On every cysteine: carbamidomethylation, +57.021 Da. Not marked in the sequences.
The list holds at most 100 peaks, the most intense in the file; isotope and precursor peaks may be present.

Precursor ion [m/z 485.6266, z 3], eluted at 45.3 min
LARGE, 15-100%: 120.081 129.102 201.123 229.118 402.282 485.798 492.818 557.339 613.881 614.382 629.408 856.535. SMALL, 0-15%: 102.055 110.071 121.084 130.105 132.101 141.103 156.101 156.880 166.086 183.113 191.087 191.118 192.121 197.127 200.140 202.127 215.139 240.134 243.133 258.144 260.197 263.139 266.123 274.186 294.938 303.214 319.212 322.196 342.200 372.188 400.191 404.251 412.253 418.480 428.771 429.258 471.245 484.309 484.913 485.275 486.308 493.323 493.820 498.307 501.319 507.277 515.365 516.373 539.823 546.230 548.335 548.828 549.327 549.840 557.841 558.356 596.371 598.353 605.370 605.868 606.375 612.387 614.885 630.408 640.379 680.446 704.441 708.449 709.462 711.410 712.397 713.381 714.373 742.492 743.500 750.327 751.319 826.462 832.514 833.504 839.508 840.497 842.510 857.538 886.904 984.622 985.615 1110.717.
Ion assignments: immonium E = 102.055; y1-H2O = 129.102; y1-H2O iso1 = 130.105; a2 = 201.123; a2 iso1 = 202.127; internal LE-CO = 215.139; b2 = 229.118; internal EK-H2O = 240.134; internal LE = 243.133; internal EK = 258.144; y2 = 303.214; b3 = 342.200; internal EKN = 372.188; y3 = 402.282; y7²⁺ = 428.771; b4 = 471.245; internal LLEK = 484.309; internal LEKN = 485.275; y8²⁺ = 492.818; y8²⁺ iso1 = 493.323; y8²⁺ iso2 = 493.820; y4 = 515.365; y4 iso1 = 516.373; y9-H2O²⁺ = 548.335; y9-NH3²⁺ = 548.828; y9-NH3²⁺ iso1 = 549.327; y9²⁺ = 557.339; y9²⁺ iso1 = 557.841; y10-NH3²⁺ = 605.370; y10-NH3²⁺ iso1 = 605.868; y10-NH3²⁺ iso2 = 606.375; y5-NH3 = 612.387; y10²⁺ = 613.881; y10²⁺ iso1 = 614.382; y10²⁺ iso2 = 614.885; y5 = 629.408; y5 iso1 = 630.408; b6 = 713.381; y6 = 742.492; y6 iso1 = 743.500; b7 = 826.462; y7-NH3 = 839.508; y7 = 856.535; y7 iso1 = 857.538; y8 = 984.622
Putative IDs:
1. DLLEKNINIVRK, 99%
Modified residues: none; Calculated monoisotopic mass: 1453.8617 Da; Explained intensity: 72%; Species: Homo sapiens; Observed mass: 1453.858 Da

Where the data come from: The sample was prepared from Homo sapiens. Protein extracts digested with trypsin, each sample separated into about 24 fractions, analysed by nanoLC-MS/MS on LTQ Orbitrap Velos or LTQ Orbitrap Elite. Fragmentation was done with HCD.